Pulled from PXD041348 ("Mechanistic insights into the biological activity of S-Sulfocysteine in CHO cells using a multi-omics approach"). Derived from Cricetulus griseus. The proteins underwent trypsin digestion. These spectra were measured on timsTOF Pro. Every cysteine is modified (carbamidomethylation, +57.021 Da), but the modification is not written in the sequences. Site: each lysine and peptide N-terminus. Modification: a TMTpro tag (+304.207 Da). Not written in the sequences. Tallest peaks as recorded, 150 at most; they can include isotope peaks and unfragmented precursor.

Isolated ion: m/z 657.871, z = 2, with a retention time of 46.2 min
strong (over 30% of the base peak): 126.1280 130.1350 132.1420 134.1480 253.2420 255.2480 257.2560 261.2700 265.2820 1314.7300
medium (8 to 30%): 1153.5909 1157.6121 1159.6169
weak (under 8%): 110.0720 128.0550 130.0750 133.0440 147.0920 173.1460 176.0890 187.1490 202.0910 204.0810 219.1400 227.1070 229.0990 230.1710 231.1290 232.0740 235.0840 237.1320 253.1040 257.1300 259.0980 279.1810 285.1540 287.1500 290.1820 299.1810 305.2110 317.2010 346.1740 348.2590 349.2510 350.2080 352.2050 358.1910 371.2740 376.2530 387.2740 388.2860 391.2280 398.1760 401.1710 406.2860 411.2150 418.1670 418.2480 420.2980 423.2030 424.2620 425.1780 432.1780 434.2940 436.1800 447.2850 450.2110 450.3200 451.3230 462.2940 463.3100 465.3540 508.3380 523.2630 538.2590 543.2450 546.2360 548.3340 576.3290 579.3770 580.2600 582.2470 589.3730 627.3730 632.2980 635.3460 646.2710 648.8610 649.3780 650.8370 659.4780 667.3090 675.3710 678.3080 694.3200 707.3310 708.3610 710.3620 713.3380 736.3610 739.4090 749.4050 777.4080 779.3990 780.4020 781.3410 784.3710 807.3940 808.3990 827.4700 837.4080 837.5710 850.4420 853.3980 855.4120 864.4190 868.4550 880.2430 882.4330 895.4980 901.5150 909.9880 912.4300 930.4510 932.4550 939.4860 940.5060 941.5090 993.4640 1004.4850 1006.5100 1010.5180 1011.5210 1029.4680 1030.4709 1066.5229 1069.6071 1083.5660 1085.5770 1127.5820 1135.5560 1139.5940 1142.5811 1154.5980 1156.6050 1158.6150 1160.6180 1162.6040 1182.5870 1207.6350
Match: AAECAGK
Assignment confidence: 0.90
Alternatives: none
Modifications: only the fixed ones | Formula: C43[13C]14H97N11[15N]4O17S | Intensity explained: 41% | Bond coverage: 6 of 6 | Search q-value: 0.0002 | Observed mass: 1313.727 Da | Residues whose order the peaks leave open: none
Assignments:
451.3230  y1
508.3380  y2
579.3770  y3
739.4090  y4
868.4550  y5
939.4860  y6
376.2530  b1
447.2850  b2
576.3290  b3
736.3610  b4
807.3940  b5
864.4190  b6
434.2940  y1-NH3
850.4420  y5-H2O
348.2590  a1
548.3340  a3
708.3610  a4
779.3990  a5
648.8610  p-H2O²⁺
1314.7300  p
133.0440  imm C(cam)
305.2110  intact tag
126.1280  tag reporter
130.1350  tag reporter
132.1420  tag reporter
134.1480  tag reporter
780.4020  a5 M+1
808.3990  b5 M+1